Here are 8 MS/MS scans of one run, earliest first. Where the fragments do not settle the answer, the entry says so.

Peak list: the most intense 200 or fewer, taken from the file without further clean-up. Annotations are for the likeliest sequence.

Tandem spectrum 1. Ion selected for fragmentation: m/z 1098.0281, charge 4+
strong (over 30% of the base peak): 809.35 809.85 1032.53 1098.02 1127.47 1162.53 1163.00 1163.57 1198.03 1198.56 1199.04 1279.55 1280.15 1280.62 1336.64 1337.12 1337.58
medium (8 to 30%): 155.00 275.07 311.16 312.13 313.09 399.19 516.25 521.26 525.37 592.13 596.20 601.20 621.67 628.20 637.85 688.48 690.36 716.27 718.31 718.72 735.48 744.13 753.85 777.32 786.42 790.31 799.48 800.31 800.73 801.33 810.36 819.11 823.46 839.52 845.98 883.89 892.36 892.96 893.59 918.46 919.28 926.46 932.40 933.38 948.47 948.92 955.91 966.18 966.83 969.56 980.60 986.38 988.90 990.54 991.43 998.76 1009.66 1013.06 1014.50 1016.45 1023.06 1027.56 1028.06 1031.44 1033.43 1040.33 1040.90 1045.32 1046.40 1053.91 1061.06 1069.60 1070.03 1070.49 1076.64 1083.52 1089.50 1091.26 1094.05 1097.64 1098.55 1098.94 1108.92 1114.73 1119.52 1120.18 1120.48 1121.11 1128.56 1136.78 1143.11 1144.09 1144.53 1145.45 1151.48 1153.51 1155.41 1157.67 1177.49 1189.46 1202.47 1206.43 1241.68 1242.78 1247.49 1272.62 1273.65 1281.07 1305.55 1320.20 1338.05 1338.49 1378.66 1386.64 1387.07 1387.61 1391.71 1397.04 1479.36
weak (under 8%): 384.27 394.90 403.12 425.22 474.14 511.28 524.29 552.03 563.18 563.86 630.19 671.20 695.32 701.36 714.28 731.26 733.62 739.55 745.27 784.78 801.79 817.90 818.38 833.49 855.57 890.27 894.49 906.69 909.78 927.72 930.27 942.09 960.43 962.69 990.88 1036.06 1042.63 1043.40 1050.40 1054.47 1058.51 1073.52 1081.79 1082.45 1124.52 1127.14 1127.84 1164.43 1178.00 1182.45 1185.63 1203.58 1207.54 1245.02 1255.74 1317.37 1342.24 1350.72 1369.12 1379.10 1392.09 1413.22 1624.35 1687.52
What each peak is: 275.07 = y2, 313.09 = b3, 524.29 = b5-NH3, 688.48 = b6, 695.32 = y6-H2O, 799.48 = b7-H2O or y22+++, 809.35 = b15++ or y7-H2O, 926.46 = y8, 932.40 = b8, 1014.50 = b9-NH3, 1031.44 = b9, 1073.52 = y9, 1127.47 = y20++, 1144.53 = y10 or b10, 1163.00 = y21++, 1198.56 = y22++, 1241.68 = y11, 1242.78 = y11 isotope, 1247.49 = b23++, 1272.62 = b12, 1280.15 = y23++, 1337.12 = y24++, 1378.66 = y12, 1386.64 = y25++, 1479.36 = y27++
Peptide matches:
1. QALVEFEDVLGAC[Carbamidomethyl]NAVNYAADN[Deamidated]QIYIAGHPAFVNYSTSQK: outside chance
2. QALVEFEDVLGAC[Carbamidomethyl]NAVNYAADNQ[Deamidated]IYIAGHPAFVNYSTSQK: outside chance
3. QALVEFEDVLGAC[Carbamidomethyl]NAVN[Deamidated]YAADNQIYIAGHPAFVNYSTSQK: outside chance
Localization is not certain.

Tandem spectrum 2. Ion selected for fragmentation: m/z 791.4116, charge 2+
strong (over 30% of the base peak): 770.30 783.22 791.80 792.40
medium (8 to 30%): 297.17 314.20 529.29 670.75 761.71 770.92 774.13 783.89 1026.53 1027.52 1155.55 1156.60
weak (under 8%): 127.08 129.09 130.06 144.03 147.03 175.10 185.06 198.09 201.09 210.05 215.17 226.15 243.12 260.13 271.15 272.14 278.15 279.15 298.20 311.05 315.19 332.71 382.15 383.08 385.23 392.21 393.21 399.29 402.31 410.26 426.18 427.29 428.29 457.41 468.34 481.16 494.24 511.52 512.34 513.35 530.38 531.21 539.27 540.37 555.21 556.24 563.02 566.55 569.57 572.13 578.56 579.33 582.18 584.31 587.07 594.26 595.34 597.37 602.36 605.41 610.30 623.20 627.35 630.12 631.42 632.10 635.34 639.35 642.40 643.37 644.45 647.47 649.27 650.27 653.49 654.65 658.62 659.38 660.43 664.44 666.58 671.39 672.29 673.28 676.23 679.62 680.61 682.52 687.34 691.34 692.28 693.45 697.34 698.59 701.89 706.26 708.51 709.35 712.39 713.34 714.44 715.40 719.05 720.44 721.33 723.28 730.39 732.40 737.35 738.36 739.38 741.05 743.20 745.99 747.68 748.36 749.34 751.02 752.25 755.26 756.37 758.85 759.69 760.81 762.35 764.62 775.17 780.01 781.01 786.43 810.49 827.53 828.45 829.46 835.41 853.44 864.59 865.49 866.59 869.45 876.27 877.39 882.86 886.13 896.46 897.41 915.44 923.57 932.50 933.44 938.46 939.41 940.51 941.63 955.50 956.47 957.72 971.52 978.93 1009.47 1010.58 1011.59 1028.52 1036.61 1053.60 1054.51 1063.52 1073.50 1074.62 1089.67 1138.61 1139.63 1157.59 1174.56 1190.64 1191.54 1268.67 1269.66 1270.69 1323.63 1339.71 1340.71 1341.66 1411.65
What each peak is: 129.09 = y1-H2O, 144.03 = a1, 147.03 = y1, 215.17 = a2, 226.15 = b2-NH3, 243.12 = b2, 278.15 = y2, 297.17 = b3-NH3, 314.20 = b3, 392.21 = y3, 393.21 = y3 isotope, 399.29 = a4, 410.26 = b4-NH3, 427.29 = b4, 428.29 = b4 isotope, 529.29 = y4, 530.38 = y4 isotope, 539.27 = b5-NH3, 540.37 = b5-NH3 isotope, 556.24 = b5, 610.30 = b6-NH3, 627.35 = b6, 642.40 = y5, 643.37 = y5 isotope, 670.75 = y12++, 706.26 = y13++, 713.34 = y6, 714.44 = y6 isotope, 738.36 = b7-NH3, 827.53 = y7, 828.45 = y7 isotope, 869.45 = b8, 923.57 = b9-NH3, 938.46 = y8-NH3, 939.41 = y8-NH3 isotope, 955.50 = y8, 956.47 = y8 isotope, 1009.47 = y9-NH3, 1026.53 = y9, 1155.55 = y10, 1268.67 = y11, 1339.71 = y12
Peptide matches:
1. [Carbamyl]-KAALEAQNALHNMK: uncertain
2. K[Carbamyl]AALEAQNALHNMK: outside chance
Localization is not certain.
Organism: Homo sapiens

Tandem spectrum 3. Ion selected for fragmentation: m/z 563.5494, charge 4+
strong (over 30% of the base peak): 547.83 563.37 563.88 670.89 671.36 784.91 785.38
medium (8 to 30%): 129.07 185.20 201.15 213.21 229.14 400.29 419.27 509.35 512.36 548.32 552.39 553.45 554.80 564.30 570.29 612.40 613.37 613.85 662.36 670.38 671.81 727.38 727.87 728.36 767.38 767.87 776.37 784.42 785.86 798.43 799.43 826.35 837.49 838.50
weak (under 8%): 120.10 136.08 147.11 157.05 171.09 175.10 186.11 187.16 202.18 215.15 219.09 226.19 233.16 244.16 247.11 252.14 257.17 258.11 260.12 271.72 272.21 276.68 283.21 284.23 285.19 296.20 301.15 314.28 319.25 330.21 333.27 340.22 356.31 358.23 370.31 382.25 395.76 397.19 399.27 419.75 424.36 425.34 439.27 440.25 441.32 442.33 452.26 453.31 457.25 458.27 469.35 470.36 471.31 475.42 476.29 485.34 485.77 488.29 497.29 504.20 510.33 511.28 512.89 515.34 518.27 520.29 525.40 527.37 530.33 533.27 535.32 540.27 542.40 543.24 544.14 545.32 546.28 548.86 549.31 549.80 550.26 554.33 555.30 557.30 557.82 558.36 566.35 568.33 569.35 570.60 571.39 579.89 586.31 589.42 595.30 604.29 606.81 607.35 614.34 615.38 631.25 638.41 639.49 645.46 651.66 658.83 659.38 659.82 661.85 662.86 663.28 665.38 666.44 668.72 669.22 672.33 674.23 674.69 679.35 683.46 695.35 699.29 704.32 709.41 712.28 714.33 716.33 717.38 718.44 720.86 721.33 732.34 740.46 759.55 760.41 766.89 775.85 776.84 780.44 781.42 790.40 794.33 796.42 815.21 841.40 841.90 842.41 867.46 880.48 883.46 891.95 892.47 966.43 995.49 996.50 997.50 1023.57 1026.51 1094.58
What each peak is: 129.07 = y1-H2O, 147.11 = y1, 185.20 = a2, 213.21 = b2, 244.16 = y2, 284.23 = b3, 400.29 = y3, 419.27 = y7++, 469.35 = b5, 470.36 = b5 isotope, 512.36 = y9++, 515.34 = y4, 547.83 = y10++, 552.39 = b6-H2O, 570.29 = b6, 612.40 = y5, 613.37 = y11++, 670.89 = y12++, 683.46 = b7, 727.38 = y13++, 740.46 = y6, 775.85 = y14-H2O++, 784.91 = y14++, 798.43 = b8, 799.43 = b8 isotope, 837.49 = y7, 838.50 = y7 isotope, 841.90 = y15++, 1023.57 = y9, 1026.51 = b10, 1094.58 = y10
Peptide matches:
1. VLAGQTLDIN[Deamidated]MAGEPKPDRPK: probable
Chemical formula: C97H163N27O32S
Monoisotopic mass: 2250.1678 Da
Precursor mass error: +0.3 ppm
Explained intensity: 31%
Organism: Homo sapiens

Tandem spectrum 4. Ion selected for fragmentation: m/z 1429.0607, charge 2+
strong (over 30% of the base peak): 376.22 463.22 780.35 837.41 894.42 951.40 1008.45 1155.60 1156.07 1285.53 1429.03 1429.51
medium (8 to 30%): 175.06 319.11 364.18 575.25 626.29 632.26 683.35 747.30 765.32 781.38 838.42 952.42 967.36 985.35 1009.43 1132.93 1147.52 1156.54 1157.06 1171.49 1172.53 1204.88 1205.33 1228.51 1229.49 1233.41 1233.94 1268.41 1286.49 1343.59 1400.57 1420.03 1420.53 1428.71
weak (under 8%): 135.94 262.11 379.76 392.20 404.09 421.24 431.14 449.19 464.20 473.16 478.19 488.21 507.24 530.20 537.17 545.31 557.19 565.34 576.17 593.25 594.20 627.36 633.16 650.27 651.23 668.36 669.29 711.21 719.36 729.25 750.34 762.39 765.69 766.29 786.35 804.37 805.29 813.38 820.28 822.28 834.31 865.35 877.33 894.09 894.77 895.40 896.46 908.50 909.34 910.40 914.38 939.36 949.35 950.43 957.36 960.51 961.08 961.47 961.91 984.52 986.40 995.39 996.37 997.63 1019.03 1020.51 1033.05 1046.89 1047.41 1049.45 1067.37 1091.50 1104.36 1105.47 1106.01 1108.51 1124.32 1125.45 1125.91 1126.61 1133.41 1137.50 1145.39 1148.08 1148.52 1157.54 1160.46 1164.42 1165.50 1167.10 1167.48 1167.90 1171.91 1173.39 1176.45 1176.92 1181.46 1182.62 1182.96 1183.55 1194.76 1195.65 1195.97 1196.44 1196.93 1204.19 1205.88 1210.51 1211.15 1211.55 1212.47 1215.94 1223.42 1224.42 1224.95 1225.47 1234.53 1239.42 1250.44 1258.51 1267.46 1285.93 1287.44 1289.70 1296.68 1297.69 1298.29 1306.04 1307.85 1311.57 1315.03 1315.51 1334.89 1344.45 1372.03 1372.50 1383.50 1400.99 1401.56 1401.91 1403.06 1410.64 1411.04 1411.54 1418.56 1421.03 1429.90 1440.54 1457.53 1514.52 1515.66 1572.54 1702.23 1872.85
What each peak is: 175.06 = y1, 262.11 = y2, 319.11 = y3, 364.18 = a5, 376.22 = y4, 392.20 = b5, 421.24 = a6, 431.14 = b6-H2O, 449.19 = b6, 463.22 = y5, 464.20 = y5 isotope, 478.19 = a7, 488.21 = b7-H2O, 575.25 = b8-H2O, 576.17 = b8-H2O isotope, 593.25 = b8, 626.29 = y6, 627.36 = y6 isotope, 632.26 = b9-H2O, 633.16 = b9-H2O isotope, 650.27 = b9, 683.35 = y7, 747.30 = b10-H2O, 762.39 = y8-H2O, 765.32 = b10, 780.35 = y8, 781.38 = y8 isotope, 804.37 = b11-H2O, 805.29 = b11-H2O isotope, 822.28 = b11, 837.41 = y9, 838.42 = y9 isotope, 877.33 = y10-NH3, 894.42 = y10, 951.40 = y11, 952.42 = y11 isotope, 957.36 = a12, 967.36 = b12-H2O, 985.35 = b12, 986.40 = b12 isotope, 1008.45 = y12, 1009.43 = y12 isotope, 1132.93 = y25++, 1171.49 = y13, 1204.88 = y27++, 1210.51 = y14-H2O, 1228.51 = y14, 1229.49 = y14 isotope, 1233.41 = y28++, 1285.53 = y15, 1343.59 = y30++ or b16-NH3, 1383.50 = y16-NH3, 1400.57 = y16, 1420.03 = parent-H2O++, 1440.54 = b17-NH3, 1457.53 = b17, 1572.54 = b18
Peptide matches:
1. GGGGYGGSGDGYNGFGN[Ammonia-loss]DGGYGGGGPGYSGGSR: uncertain
2. GGGGYGGSGDGYN[Ammonia-loss]GFGNDGGYGGGGPGYSGGSR: outside chance
Localization is not certain.

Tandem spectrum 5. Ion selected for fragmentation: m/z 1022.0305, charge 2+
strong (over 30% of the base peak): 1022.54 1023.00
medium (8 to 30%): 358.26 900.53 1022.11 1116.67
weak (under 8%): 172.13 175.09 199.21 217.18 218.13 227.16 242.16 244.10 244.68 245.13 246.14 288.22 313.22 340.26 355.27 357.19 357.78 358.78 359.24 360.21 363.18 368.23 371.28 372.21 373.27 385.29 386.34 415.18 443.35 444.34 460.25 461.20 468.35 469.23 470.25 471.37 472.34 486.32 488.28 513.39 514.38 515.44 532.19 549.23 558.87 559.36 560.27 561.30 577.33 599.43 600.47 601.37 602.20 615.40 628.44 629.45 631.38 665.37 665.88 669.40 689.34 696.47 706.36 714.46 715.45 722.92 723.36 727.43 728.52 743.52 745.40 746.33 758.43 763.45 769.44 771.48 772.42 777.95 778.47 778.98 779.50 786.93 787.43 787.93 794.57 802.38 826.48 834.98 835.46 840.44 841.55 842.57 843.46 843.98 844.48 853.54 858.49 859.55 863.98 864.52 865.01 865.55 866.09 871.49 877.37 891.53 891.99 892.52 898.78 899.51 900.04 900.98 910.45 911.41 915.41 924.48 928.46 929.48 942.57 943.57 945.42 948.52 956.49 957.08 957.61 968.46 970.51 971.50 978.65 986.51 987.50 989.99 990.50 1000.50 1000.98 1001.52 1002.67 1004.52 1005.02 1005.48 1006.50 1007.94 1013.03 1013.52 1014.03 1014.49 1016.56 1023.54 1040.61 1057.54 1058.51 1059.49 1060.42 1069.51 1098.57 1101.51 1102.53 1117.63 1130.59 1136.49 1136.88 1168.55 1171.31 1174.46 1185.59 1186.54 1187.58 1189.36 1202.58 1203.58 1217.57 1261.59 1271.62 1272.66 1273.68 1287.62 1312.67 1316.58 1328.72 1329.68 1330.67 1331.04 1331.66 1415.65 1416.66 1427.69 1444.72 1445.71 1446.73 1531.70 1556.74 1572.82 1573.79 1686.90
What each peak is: 175.09 = y1, 217.18 = a2, 227.16 = b2-H2O, 245.13 = b2, 288.22 = y2, 340.26 = b3-H2O, 358.26 = b3, 368.23 = y3-NH3, 385.29 = y3, 386.34 = y3 isotope, 443.35 = a4, 471.37 = b4, 472.34 = b4 isotope, 513.39 = y4, 514.38 = y4 isotope, 599.43 = b5, 600.47 = b5 isotope, 628.44 = y5, 665.37 = y12++, 696.47 = b6-H2O, 714.46 = b6, 715.45 = b6 isotope, 727.43 = y6, 743.52 = a7, 771.48 = b7, 777.95 = y14-H2O++, 786.93 = y14++, 840.44 = b8-H2O, 841.55 = b8-NH3, 843.46 = y15++, 858.49 = b8, 900.04 = y16++, 943.57 = y8, 986.51 = b9, 987.50 = b9 isotope, 1013.52 = parent-H2O++, 1057.54 = y9, 1058.51 = y9 isotope, 1185.59 = y10, 1186.54 = y10 isotope, 1272.66 = y11, 1273.68 = y11 isotope, 1312.67 = y12-NH3, 1316.58 = b12, 1329.68 = y12, 1330.67 = y12 isotope, 1415.65 = b13, 1427.69 = y13-NH3, 1444.72 = y13, 1445.71 = y13 isotope, 1572.82 = y14
Peptide matches:
1. MILIQDGSQNTN[Deamidated]VDKPLR: uncertain
2. MILIQDGSQN[Deamidated]TNVDKPLR: uncertain
Localization is not certain.
Organism: Homo sapiens

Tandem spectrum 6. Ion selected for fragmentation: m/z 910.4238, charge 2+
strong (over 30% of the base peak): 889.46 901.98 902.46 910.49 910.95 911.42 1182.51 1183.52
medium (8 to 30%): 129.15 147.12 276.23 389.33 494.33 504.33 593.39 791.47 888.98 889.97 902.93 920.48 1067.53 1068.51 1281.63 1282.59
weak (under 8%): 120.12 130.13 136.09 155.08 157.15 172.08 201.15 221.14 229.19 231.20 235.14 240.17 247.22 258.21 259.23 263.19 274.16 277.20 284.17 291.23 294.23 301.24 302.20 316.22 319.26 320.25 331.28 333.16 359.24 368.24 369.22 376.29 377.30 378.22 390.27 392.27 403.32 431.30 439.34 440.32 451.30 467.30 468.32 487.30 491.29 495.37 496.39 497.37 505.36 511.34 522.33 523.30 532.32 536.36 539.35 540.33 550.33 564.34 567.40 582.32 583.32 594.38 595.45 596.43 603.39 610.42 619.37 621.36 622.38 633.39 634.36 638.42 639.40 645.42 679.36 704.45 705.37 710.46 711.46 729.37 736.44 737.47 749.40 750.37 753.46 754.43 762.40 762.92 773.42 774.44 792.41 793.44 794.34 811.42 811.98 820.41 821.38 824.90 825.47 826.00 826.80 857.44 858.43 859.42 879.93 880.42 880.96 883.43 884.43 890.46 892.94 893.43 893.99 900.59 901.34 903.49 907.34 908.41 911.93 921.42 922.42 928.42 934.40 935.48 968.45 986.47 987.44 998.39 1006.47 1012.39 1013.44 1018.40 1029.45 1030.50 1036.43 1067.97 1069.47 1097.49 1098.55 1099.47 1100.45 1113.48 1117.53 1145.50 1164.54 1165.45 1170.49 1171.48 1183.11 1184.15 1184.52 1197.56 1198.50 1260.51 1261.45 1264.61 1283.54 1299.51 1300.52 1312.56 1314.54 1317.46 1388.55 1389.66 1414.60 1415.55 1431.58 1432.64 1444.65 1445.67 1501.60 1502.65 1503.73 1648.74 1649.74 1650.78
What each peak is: 129.15 = y1-H2O, 136.09 = imm Y, 147.12 = y1, 172.08 = b1, 258.21 = y2-H2O, 276.23 = y2, 291.23 = a2, 301.24 = b2-H2O, 319.26 = b2, 359.24 = b3-NH3, 376.29 = b3, 377.30 = b3 isotope, 389.33 = y3, 390.27 = y3 isotope, 504.33 = y4, 505.36 = y4 isotope, 511.34 = a4, 522.33 = b4-NH3, 523.30 = b4-NH3 isotope, 539.35 = b4, 540.33 = b4 isotope, 621.36 = b5-NH3, 622.38 = b5-NH3 isotope, 633.39 = y5, 634.36 = y5 isotope, 638.42 = b5, 704.45 = y6, 705.37 = y6 isotope, 736.44 = b6-NH3, 737.47 = b6-NH3 isotope, 753.46 = b6, 754.43 = b6 isotope, 791.47 = y7, 792.41 = y7 isotope, 920.48 = y8, 921.42 = y8 isotope, 1067.53 = y9, 1182.51 = y10, 1281.63 = y11, 1414.60 = b12-NH3, 1415.55 = b12-NH3 isotope, 1444.65 = y12
Peptide matches:
1. [Carbamyl]-KFGYVDFESAEDLEK: favoured
2. K[Carbamyl]FGYVDFESAEDLEK: outside chance
Localization is not certain.
Organism: Homo sapiens

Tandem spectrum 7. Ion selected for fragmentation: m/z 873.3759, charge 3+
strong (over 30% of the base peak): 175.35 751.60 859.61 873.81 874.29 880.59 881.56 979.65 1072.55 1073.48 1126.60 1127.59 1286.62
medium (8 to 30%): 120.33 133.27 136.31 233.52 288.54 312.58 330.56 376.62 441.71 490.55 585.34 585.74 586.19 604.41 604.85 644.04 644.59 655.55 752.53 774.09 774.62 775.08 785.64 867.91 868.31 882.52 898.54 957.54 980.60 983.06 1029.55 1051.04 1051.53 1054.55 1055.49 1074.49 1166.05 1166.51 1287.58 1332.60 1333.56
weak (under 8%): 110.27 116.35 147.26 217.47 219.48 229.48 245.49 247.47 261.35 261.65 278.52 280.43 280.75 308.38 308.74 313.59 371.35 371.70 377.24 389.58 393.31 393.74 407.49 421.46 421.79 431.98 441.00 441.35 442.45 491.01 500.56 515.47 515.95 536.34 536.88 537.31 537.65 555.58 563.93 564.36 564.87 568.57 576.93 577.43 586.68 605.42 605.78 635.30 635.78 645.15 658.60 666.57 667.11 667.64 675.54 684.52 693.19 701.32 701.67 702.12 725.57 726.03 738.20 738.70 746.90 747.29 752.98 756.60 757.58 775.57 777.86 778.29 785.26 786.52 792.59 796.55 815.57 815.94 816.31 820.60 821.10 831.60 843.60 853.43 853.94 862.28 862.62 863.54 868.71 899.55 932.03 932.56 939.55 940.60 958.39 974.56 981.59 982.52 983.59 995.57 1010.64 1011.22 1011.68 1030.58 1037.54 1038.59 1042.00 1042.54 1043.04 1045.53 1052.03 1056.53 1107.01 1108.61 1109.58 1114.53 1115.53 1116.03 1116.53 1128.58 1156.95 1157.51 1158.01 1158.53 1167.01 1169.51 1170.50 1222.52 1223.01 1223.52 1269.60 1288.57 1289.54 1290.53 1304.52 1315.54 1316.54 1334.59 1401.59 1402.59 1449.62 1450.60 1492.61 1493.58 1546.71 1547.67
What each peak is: 110.27 = imm H, 120.33 = imm F, 136.31 = imm Y, 175.35 = y1, 288.54 = b2, 312.58 = y2, 376.62 = y5++, 441.35 = y3, 490.55 = y7++ or a4, 585.74 = b10++, 604.41 = y4, 644.04 = y9++, 655.55 = b5, 751.60 = y5, 752.53 = y5 isotope, 756.60 = b6, 757.58 = b6 isotope, 774.09 = y11++, 843.60 = b7, 880.59 = y6, 881.56 = y6 isotope, 957.54 = b8, 958.39 = b8 isotope, 979.65 = y7, 980.60 = y7 isotope, 1051.04 = y16++, 1054.55 = b9-H2O, 1055.49 = b9-NH3, 1056.53 = b9-NH3 isotope, 1072.55 = b9, 1073.48 = b9 isotope, 1126.60 = y8, 1127.59 = y8 isotope, 1166.05 = y18++, 1286.62 = y9, 1287.58 = y9 isotope, 1332.60 = b11, 1333.56 = b11 isotope
Peptide matches:
1. [Carbamyl]-MITEHTSNDPYC[Carbamidomethyl]FVEFYEHR: outside chance

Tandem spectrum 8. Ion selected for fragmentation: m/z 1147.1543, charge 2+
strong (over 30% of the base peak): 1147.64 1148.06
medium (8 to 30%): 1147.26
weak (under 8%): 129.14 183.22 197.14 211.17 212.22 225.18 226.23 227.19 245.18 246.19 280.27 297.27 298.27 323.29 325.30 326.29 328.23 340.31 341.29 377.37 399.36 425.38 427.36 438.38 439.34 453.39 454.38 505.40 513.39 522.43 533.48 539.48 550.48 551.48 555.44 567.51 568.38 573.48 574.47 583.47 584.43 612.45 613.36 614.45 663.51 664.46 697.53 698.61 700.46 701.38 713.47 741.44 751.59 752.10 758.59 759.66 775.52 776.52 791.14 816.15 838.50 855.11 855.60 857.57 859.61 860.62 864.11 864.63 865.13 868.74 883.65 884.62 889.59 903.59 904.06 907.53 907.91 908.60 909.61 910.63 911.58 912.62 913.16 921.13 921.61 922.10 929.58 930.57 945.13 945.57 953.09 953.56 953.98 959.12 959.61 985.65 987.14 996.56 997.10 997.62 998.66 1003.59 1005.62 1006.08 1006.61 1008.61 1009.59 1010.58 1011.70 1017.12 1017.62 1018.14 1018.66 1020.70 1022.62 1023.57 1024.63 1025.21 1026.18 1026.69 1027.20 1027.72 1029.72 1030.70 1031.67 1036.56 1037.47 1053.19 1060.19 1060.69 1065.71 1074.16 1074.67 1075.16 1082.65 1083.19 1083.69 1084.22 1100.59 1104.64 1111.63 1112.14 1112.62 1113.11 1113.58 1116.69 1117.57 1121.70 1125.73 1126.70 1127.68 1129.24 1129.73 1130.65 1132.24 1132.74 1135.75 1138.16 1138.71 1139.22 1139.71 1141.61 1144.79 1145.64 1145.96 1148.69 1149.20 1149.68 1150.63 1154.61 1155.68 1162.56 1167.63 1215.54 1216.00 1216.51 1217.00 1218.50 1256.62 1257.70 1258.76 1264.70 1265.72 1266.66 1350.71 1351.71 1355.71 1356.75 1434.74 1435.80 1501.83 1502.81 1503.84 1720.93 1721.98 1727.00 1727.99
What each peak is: 129.14 = y1-H2O, 226.23 = b2-H2O, 246.19 = y2, 323.29 = b3-H2O, 377.37 = y3, 550.48 = b5-H2O, 551.48 = b5-H2O isotope, 555.44 = y5-H2O, 573.48 = y5, 574.47 = y5 isotope, 701.38 = y6, 758.59 = y7, 759.66 = y7 isotope, 775.52 = b7-H2O, 859.61 = y8, 860.62 = y8 isotope, 1020.70 = b9-NH3, 1029.72 = y10, 1030.70 = y10 isotope, 1125.73 = y11-H2O, 1126.70 = y11-NH3, 1127.68 = y11-NH3 isotope, 1132.74 = b10-H2O, 1138.16 = parent-H2O++, 1264.70 = b11, 1265.72 = b11 isotope, 1434.74 = b13, 1435.80 = b13 isotope, 1720.93 = b16
Peptide matches:
1. [Carbamyl]-SLPLNPKPFLNGLTGKPVMVK: favoured

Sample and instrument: The sample is from Homo sapiens. Peptides were generated by digestion with trypsin. Instrument and fragmentation method: Orbitrap Fusion Lumos, HCD. MS2 resolution: low (0.5 m/z tolerance).